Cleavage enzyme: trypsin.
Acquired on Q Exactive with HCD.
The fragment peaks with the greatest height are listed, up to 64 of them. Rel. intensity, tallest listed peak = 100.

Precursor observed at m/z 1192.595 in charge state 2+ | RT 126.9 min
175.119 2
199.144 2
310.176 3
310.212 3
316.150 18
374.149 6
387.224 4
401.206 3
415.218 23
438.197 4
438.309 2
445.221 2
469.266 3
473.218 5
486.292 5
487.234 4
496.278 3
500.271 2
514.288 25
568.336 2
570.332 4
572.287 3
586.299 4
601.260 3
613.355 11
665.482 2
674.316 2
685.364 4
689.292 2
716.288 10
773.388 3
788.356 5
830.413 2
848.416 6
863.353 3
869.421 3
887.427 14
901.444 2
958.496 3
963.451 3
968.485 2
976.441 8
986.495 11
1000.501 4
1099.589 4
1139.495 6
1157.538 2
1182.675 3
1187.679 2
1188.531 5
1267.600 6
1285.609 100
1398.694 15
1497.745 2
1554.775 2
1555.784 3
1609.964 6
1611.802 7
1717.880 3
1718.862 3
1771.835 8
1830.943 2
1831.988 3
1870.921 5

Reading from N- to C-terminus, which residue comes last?
Lysine, i.e. K.

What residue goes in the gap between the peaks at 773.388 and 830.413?
Peak-to-peak difference 57.025; matches glycine (G), residue mass 57.021.

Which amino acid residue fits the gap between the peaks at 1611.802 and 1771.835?
Gap: 160.033 | Match: cysteine (C) with carbamidomethylation | Residue mass: 160.031

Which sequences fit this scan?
{"SDIVVVC(cam)GGVIPPQDYDFLYK": 0.99}

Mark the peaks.
VV internal 199.144 | y2 310.176 | VIP internal 310.212 | b3 316.150 | VC(cam)GG internal 374.149 | a4 387.224 | b4 415.218 | PPQD internal 438.197 | a5 486.292 | b5-H2O 496.278 | b5 514.288 | y4 570.332 | PPQDY internal 601.260 | b6 613.355 | y5 685.364 | PPQDYD internal 716.288 | b7 773.388 | b8 830.413 | y6 848.416 | b9-H2O 869.421 | b9 887.427 | a10 958.496 | y7 963.451 | b10-H2O 968.485 | b10 986.495 | b11 1099.589 | y10-H2O 1267.600 | y10 1285.609 | y11 1398.694 | y12 1497.745 | y13 1554.775 | y13 13C 1555.784 | y14 1611.802 | y15 1771.835 | y16 1870.921

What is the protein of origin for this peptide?
methylmalonyl-CoA mutase (NEMVEDRAFT_v1g238314, A7RHJ6), residues 742 to 762.

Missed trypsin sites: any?
Zero missed sites.